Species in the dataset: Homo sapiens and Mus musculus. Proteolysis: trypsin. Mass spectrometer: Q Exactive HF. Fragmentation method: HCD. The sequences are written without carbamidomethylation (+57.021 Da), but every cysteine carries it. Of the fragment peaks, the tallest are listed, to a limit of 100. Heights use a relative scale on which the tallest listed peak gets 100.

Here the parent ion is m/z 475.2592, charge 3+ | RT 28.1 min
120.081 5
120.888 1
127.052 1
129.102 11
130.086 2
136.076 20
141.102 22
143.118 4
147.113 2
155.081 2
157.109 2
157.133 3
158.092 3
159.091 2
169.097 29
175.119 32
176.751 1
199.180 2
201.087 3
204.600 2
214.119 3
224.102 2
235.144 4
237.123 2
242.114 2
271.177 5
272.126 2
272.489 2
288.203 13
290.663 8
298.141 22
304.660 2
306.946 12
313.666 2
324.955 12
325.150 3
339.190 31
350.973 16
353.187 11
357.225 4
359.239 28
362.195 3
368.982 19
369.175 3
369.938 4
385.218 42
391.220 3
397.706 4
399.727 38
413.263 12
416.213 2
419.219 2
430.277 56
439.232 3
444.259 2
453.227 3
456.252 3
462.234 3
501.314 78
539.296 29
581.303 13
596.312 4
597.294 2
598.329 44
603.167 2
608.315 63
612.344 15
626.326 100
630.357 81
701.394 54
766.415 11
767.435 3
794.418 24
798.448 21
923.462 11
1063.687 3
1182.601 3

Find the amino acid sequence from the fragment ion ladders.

The precursor ion at m/z 475.2592 carries charge 3+, so its neutral mass is 1422.756 Da.

y ladder (C-terminus first), start = water + proton (19.018):
y1 175.119: +156.101 = R
y2 288.203: +113.084 = L/I
y3 359.239: +71.036 = A
y4 430.277: +71.038 = A
y5 501.314: +71.037 = A
y6 630.357: +129.043 = E
y7 701.394: +71.037 = A
y8 798.448: +97.054 = P
The last y ion falls 625.32 short of MH+, which corresponds to a stretch that the mass alone does not identify

b-ion ladder, read starting at the N-terminus, from a single proton (1.007):
b 385.218: +384.211 = a stretch that the mass alone does not identify
b 539.296: +154.078 = a gap consistent with G + P
b 626.326: +87.030 = S
b 794.418: +168.092 = a gap consistent with A + P
b 923.462: +129.044 = E

From these steps alone: [384.211][154.078]SPAEAAALR. Read L as L or I.

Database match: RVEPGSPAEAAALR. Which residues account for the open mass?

RVE weighs 384.212, for the gap of 384.211.
PG weighs 154.074, for the gap of 154.078.
Total: 1422.758 Da calculated, 1422.756 Da from the precursor.

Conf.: 99%
Matched peaks:
| m/z | ion |
|---|---|
| 120.081 | b2-NH3++ |
| 141.102 | internal-PA-CO |
| 155.081 | internal-PG |
| 157.109 | y1-H2O+ |
| 158.092 | y1-NH3+ |
| 169.097 | internal-PA |
| 175.119 | y1+ |
| 201.087 | internal-AE |
| 214.119 | internal-AAA |
| 224.102 | internal-PGS-H2O |
| 242.114 | internal-PGS |
| 271.177 | y2-NH3+ |
| 272.126 | internal-AEA |
| 288.203 | y2+ |
| 298.141 | internal-PAE |
| 304.660 | b6-H2O++ |
| 313.666 | b6++ |
| 353.187 | b7-H2O++ |
| 357.225 | a3+ |
| 359.239 | y3+ |
| 362.195 | b7++ |
| 369.175 | internal-PAEA |
| 385.218 | b3+ |
| 391.220 | y8-NH3++ |
| 397.706 | b8++ |
| 399.727 | y8++ |
| 430.277 | y4+ |
| 453.227 | b9-H2O++ |
| 462.234 | b9++ |
| 501.314 | y5+ |
| 539.296 | b5+ |
| 598.329 | a6+ |
| 608.315 | b6-H2O+ |
| 612.344 | y6-H2O+ |
| 626.326 | b6+ |
| 630.357 | y6+ |
| 701.394 | y7+ |
| 766.415 | a8+ |
| 794.418 | b8+ |
| 798.448 | y8+ |
| 923.462 | b9+ |